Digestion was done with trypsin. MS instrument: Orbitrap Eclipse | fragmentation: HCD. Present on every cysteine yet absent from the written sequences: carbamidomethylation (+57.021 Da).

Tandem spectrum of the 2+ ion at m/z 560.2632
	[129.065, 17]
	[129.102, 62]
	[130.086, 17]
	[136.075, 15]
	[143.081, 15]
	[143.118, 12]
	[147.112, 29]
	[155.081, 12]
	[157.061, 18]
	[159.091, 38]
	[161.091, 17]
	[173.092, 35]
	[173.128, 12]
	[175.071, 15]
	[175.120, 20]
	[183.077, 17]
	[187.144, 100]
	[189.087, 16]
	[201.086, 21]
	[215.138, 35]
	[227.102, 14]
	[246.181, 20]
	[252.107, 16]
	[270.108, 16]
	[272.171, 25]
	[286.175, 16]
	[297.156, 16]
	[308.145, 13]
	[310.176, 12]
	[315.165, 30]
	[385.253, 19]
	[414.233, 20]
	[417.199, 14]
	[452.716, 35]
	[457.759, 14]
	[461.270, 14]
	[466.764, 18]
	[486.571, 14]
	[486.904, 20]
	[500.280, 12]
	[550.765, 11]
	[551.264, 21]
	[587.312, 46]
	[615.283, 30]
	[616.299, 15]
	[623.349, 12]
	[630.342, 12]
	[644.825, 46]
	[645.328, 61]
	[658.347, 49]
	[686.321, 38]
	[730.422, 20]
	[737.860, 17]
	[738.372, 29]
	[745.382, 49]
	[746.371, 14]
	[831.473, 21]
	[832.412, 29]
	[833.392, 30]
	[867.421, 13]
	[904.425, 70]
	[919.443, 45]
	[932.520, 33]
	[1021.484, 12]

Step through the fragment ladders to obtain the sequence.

In neutral form, the 2+ precursor at m/z 560.2632 has a mass of 1118.512 Da.

We read the y series from the C-terminus, starting from water plus a proton (19.018):
y1 175.120: +156.102 = R
y2 272.171: +97.051 = P
y3 385.253: +113.082 = L/I
y4 500.280: +115.027 = D
y5 587.312: +87.032 = S
y6 658.347: +71.035 = A
y7 745.382: +87.035 = S
y8 832.412: +87.030 = S
y9 919.443: +87.031 = S
Step from the last y ion to MH+: 200.08 = possibly A + E

So far the sequence reads [200.08 Da]SSSASDLPR, with masses in place of the unread parts. Leu and Ile weigh the same, so both are written L.

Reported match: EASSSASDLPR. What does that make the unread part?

- EA: calculated 200.080, observed 200.08
Calculated mass 1118.520 Da; observed 1118.512 Da.

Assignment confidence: confident
Matched peaks:
* 175.120 = y1
* 272.171 = y2
* 385.253 = y3
* 500.280 = y4
* 587.312 = y5
* 658.347 = y6
* 745.382 = y7
* 832.412 = y8
* 919.443 = y9
* 201.086 = b2
* 183.077 = b2-H2O
* 270.108 = b3-H2O
* 173.092 = a2
* 551.264 = prec-H2O 2+